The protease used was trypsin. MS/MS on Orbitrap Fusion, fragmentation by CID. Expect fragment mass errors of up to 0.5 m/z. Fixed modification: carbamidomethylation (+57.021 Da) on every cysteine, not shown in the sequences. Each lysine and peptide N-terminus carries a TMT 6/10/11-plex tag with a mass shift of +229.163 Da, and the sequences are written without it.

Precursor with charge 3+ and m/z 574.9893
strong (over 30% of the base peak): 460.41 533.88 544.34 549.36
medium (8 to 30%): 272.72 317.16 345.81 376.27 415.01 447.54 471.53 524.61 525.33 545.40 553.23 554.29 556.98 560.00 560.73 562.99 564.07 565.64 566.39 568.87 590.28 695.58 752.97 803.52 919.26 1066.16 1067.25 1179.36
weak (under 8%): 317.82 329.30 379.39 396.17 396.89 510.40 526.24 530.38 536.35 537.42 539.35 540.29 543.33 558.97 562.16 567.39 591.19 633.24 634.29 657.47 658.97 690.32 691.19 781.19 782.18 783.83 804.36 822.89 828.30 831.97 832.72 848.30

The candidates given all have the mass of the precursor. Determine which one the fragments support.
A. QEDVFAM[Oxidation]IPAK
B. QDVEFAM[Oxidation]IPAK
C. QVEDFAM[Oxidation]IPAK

C (QVEDFAM[Oxidation]IPAK).

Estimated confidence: 99%
Marked peaks:
272.72,y3++
329.30,y4++
376.27,y1
447.54,y2
460.41,b6++
533.88,b7++
544.34,y3
545.40,y3 iso1
590.28,b8++
657.47,y4
848.30,b5
919.26,b6